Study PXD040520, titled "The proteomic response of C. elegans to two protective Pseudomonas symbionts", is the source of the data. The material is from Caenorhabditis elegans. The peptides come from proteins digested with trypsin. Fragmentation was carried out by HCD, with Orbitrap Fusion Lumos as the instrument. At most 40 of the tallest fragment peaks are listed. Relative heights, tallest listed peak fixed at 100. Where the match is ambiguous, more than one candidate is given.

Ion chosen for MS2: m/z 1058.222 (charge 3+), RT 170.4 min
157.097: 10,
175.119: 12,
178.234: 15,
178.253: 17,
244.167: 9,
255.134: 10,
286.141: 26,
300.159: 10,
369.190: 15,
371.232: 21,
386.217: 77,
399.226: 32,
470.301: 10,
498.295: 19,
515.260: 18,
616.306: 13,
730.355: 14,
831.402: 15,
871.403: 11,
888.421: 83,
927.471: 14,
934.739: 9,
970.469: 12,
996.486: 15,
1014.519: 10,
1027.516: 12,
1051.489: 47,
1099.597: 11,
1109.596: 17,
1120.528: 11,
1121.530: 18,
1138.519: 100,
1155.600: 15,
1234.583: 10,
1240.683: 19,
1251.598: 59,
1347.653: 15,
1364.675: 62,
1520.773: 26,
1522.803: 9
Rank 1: VGEIVGSDGLSLLINNAGVLLSYGTNTEPNR
ID confidence: almost certain
Not ruled out: none close
Molecular formula: C137H226N38O48 | Bond coverage: 19 of 30 | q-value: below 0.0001 | Source protein: C-factor (sdz-8, P90780) | Protein positions: 73-103 | Protein's organism: Caenorhabditis elegans | Measured neutral mass: 3171.644 Da | Order not shown by the fragments: V1-G2, G6-L10, I14-A17, G18-V19, P29-N30
Fragment ions:
175.119 y(1)
386.217 y(3)
515.260 y(4)
616.306 y(5)
730.355 y(6)
831.402 y(7)
888.421 y(8)
1051.489 y(9)
1138.519 y(10)
1251.598 y(11)
1364.675 y(12)
1520.773 y(14)
157.097 b(2)
286.141 b(3)
399.226 b(4)
498.295 b(5)
927.471 b(10)
1014.519 b(11)
1240.683 b(13)
369.190 y(3)-NH3
871.403 y(8)-NH3
1234.583 y(11)-NH3
1347.653 y(12)-NH3
1109.596 b(12)-H2O
371.232 a(4)
470.301 a(5)
300.159 int. GEI